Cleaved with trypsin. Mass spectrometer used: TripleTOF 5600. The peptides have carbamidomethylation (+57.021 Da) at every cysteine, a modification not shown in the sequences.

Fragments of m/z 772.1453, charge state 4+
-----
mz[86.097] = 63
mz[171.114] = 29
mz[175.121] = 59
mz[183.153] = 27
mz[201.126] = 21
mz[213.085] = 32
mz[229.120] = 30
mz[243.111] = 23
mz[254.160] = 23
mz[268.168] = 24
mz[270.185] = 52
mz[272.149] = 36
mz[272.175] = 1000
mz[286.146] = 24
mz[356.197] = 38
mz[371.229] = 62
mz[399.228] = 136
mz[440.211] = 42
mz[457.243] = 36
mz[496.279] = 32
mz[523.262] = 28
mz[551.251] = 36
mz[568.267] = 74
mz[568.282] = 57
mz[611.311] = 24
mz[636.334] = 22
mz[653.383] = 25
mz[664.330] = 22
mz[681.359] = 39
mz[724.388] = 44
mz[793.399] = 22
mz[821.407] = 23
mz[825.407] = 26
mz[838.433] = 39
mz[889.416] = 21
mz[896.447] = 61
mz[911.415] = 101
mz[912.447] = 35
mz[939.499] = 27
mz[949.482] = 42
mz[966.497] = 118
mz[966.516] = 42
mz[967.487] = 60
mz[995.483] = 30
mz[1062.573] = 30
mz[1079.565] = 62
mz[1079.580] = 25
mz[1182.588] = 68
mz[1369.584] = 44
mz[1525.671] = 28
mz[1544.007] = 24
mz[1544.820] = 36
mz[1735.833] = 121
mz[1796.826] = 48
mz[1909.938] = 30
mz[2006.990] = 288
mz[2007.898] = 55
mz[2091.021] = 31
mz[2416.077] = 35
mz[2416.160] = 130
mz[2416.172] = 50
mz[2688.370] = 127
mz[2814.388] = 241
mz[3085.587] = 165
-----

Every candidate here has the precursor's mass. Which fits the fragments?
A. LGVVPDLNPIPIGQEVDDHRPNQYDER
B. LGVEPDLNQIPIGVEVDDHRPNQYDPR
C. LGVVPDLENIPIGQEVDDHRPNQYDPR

LGVEPDLNQIPIGVEVDDHRPNQYDPR (B). b and y ions matched: 3 for A, 19 for B and 8 for C.

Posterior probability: 99%
Fragment annotation: 86.10 immonium L/I, 171.11 b2, 175.12 y1, 201.13 int VE-CO, 213.09 int PD, 229.12 int VE, 243.11 int NQ, 254.16 y2-H2O, 268.17 int PIG, 270.19 b3, 272.18 y2, 286.15 int GVE, 356.20 int LNQ, 371.23 a4, 399.23 b4, 440.21 int PDLN, 496.28 b5, 523.26 y8 2+, 568.28 int PDLNQ, 611.31 b6, 681.36 int PDLNQI, 724.39 b7, 821.41 b8-NH3, 838.43 b8, 889.42 y7, 896.45 y23 3+, 949.48 b9-NH3, 966.50 b9, 967.49 b9 M+1, 995.48 y17-NH3 2+, 1062.57 b10-NH3, 1079.58 b10, 1182.59 y9, 1796.83 y15, 1909.94 y16, 2006.99 y17, 2814.39 b25, 3085.59 p